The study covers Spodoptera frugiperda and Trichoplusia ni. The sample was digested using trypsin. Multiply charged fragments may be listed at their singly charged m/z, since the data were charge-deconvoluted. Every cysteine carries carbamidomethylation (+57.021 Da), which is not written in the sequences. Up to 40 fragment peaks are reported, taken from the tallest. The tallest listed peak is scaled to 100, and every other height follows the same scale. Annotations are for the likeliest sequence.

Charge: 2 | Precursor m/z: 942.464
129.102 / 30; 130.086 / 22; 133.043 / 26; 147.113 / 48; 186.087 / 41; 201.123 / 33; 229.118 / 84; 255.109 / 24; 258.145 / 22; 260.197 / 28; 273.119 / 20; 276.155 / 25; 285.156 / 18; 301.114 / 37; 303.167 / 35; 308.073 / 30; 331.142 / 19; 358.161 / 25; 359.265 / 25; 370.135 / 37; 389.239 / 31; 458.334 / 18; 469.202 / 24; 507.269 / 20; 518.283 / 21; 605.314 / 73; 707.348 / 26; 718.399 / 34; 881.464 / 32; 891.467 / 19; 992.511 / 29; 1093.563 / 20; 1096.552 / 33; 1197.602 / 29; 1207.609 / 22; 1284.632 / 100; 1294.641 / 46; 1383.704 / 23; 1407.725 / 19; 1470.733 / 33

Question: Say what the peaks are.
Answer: y1-18 129.10 | y1-17 130.09 | y1 147.11 | int(GQ) 186.09 | a2 201.12 | b2 229.12 | int(GQS-18) 255.11 | a3 258.15 | int(GQS) 273.12 | y2 276.16 | int(DGQ) 301.11 | y3 389.24 | y4 518.28 | y5 605.31 | y6 718.40 | y7 881.46 | y9 1096.55 | y10 1197.60 | y11 1284.63 | y12 1383.70 | y13 1470.73

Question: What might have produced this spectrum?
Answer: IDGQSVSTSQYLSELEK 99%

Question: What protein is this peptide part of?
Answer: Structural maintenance of chromosomes protein (LOC118268960, A0A2H1WK95, Spodoptera frugiperda), residues 108 to 124.

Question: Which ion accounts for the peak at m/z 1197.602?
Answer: The ion observed at m/z 1197.602 is y10. It represents the last 10 residues (TSQYLSELEK), charge 1+.

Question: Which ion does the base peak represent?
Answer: m/z 1284.632 represents y11, namely the last 11 residues (STSQYLSELEK), charge 1+.

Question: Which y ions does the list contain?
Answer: y1, y2, y3, y4, y5, y6, y7, y9, y10, y11, y12 and y13.